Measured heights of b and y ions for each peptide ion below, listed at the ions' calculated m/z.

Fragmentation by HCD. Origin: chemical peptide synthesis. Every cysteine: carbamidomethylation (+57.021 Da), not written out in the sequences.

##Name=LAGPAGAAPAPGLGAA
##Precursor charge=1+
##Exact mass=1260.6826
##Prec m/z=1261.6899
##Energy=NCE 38
MZ;I;label
161.092;3;y2
185.128;2;b2
218.114;4;y3
242.150;8;b3
331.198;7;y4
339.203;11;b4
388.219;3;y5
410.240;5;b5
467.261;17;b6
485.272;100;y6
538.298;8;b7
556.309;6;y7
609.336;3;b8
653.362;6;y8
706.388;2;b9
724.399;2;y9
777.425;1;b10
END

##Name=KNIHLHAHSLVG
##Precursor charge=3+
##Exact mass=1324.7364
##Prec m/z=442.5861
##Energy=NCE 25
MZ;I;label
175.108;28;y2
247.148;1;b4(2+)
288.192;1;y3
303.690;1;b5(2+)
356.229;1;b3
360.693;1;y7(2+)
372.219;1;b6(2+)
375.224;34;y4
417.235;1;y8(2+)
476.267;10;b8(2+)
485.764;1;y9(2+)
493.288;2;b4
512.283;3;y5
519.783;38;b9(2+)
542.307;1;y10(2+)
576.325;100;b10(2+)
583.320;1;y6
599.328;3;y11(2+)
606.372;1;b5
625.859;7;b11(2+)
720.379;1;y7
814.468;1;b7
END

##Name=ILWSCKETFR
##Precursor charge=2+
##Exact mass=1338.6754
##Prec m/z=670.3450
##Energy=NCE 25
MZ;I;label
175.119;4;y1
227.175;12;b2
413.255;6;b3
423.235;4;y3
464.221;4;y7(2+)
500.287;2;b4
552.278;7;y4
557.261;100;y8(2+)
613.803;30;y9(2+)
680.373;6;y5
840.403;12;y6
917.455;4;b7
927.435;28;y7
1113.515;33;y8
END

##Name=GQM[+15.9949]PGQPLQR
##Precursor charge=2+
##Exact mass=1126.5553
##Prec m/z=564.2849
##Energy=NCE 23
MZ;I;label
175.119;5;y1
186.087;24;b2
303.178;4;y2
333.123;52;b3
398.227;2;y7(2+)
430.175;2;b4
471.745;64;y8(2+)
513.314;36;y4
615.255;14;b6
698.394;5;y6
795.447;100;y7
825.392;4;b8
942.483;12;y8
END

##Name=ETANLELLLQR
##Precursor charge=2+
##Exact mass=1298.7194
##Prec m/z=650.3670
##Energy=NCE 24
MZ;I;label
175.119;16;y1
231.098;11;b2
302.135;5;b3
303.178;30;y2
416.178;9;b4
416.262;53;y3
442.782;2;y7(2+)
499.803;2;y8(2+)
529.262;15;b5
529.346;51;y4
535.322;7;y9(2+)
585.846;4;y10(2+)
642.430;60;y5
658.304;7;b6
771.388;5;b7
771.472;100;y6
884.472;4;b8
884.556;34;y7
997.556;3;b9
998.599;25;y8
1069.636;24;y9
1125.615;1;b10
1170.684;1;y10
END